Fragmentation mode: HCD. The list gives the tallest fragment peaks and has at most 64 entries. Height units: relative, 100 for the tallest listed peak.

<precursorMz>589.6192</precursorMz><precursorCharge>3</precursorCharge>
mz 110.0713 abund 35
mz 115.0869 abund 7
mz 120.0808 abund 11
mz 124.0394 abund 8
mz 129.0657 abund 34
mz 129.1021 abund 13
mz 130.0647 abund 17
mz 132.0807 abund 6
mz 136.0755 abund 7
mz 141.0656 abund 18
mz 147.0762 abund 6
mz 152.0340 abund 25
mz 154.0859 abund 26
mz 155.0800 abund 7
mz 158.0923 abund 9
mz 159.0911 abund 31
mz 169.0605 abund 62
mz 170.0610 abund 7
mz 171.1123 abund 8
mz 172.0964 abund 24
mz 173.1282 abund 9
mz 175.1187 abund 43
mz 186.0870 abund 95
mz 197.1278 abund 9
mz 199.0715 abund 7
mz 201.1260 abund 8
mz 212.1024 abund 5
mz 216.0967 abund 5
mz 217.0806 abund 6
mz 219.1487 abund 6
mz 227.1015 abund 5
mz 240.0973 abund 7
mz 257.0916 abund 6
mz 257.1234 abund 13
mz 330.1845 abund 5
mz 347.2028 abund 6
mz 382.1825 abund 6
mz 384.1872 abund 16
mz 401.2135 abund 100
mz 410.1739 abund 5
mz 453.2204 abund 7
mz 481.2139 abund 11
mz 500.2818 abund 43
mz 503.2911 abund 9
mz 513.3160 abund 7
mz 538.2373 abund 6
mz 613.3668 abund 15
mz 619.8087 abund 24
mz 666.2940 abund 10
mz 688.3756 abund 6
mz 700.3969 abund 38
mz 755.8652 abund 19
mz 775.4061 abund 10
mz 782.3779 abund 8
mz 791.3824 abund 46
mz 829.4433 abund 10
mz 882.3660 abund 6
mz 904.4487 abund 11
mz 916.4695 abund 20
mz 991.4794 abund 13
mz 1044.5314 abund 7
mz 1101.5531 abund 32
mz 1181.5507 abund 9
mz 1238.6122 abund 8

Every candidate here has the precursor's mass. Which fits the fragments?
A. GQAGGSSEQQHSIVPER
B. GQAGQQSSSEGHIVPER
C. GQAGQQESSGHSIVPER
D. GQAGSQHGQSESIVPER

GQAGSQHGQSESIVPER, listed as D. Match counts for b and y ions: 9 for A, 8 for B, 9 for C and 16 for D.

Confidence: almost certain
Matched peaks: 175.1187: y1 | 401.2135: y3 | 500.2818: y4 | 613.3668: y5 | 700.3969: y6 | 829.4433: y7 | 916.4695: y8 | 1044.5314: y9 | 1101.5531: y10 | 1238.6122: y11 | 619.8087: y11(2+) | 755.8652: y14(2+) | 791.3824: y15(2+) | 186.0870: b2 | 257.1234: b3 | 666.2940: b7 | 384.1872: y3-NH3 | 782.3779: y15-H2O(2+) | 169.0605: b2-NH3 | 240.0973: b3-NH3 | 158.0923: a2 | 129.0657: int. AG | 197.1278: int. VP | 199.0715: int. SE-H2O | 216.0967: int. SQ | 217.0806: int. SE | 227.1015: int. PE | 110.0713: imm(H)
Likely interfering peptide: WSESGQGVTAR (2+, m/z 589.28): 347.2028: y3 | 503.2911: y5 | 688.3756: y7 | 775.4061: y8 | 904.4487: y9 | 991.4794: y10